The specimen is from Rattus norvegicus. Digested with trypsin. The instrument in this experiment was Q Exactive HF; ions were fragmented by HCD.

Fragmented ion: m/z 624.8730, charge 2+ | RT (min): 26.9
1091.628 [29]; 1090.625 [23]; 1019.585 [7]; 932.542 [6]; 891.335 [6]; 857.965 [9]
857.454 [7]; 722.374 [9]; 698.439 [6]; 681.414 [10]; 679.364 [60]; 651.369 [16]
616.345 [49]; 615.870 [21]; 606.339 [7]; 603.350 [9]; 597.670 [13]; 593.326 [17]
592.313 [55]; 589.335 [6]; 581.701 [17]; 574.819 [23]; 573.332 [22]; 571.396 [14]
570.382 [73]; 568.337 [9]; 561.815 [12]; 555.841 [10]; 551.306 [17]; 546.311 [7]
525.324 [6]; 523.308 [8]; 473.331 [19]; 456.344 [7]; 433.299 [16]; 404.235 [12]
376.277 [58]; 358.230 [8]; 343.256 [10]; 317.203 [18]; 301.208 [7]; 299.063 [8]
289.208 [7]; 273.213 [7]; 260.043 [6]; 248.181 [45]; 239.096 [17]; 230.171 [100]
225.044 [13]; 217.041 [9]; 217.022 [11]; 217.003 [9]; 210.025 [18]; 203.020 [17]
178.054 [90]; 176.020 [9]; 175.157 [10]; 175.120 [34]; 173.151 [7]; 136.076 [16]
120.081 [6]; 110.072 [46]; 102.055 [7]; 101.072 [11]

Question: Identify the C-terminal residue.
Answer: Lysine (K)

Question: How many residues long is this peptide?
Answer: Length: 7 residues.

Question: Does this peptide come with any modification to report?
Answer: Yes - a TMT 6/10/11-plex tag on the N-terminus and a TMT 6/10/11-plex tag on K7.

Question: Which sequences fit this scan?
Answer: [TMT6plex]-SSFQPPK[TMT6plex] (prob. 0.99)

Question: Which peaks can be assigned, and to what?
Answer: tag ion 230.171; y3 570.382; b4 679.364; y1 376.277; parent-H2O²⁺ 615.870; y2 473.331; b1 317.203; b3 551.306; a4 651.369; b2 404.235; imm. Q 101.072; y4-NH3 681.414; a3 523.308; a1 289.208; imm. F 120.081; y4 698.439; y6 932.542

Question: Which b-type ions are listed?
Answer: b1, b2, b3 and b4.